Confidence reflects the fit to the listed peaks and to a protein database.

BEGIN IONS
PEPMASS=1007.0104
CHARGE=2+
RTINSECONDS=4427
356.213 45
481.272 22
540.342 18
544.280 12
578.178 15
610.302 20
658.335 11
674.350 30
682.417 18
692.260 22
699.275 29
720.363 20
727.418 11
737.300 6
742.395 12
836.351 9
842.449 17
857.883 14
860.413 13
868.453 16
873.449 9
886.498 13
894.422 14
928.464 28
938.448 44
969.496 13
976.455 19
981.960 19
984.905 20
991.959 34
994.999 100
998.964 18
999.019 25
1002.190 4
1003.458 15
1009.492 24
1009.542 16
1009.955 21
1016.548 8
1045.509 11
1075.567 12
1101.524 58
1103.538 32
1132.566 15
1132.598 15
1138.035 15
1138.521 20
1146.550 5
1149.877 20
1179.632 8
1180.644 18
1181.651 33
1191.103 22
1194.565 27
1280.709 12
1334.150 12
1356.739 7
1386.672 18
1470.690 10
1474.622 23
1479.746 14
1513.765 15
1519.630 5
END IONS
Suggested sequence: LIELASDGLYYTQEEIR 90%
Modified residues: none | Matched intensity: 19% | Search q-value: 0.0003 | Source protein: Hexosaminidase (SAMN05444388_10225, A0A1M5ICL6) | Protein's organism: Flavobacterium johnsoniae
Fragment matches:
674.350 → y5
938.448 → y7
1101.524 → y8
1386.672 → y11
356.213 → b3
540.342 → b5
742.395 → b7
1075.567 → b10

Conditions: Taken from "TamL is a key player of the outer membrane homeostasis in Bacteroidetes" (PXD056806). Sample organism: Flavobacterium johnsoniae. The study asks what the TamA-like lipoprotein TamL does in the Bacteroidota Flavobacterium johnsoniae, using an IPTG-controlled TamL depletion strain. Cells were grown with IPTG (TamL expressed) or without it (TamL depleted), and outer membrane fractions and outer membrane vesicles were compared by label-free proteomics, with lipidomics and pull-downs as further analyses. Experimental condition: medium: CYE medium. The digest was prepared with trypsin. The instrument used was timsTOF Pro.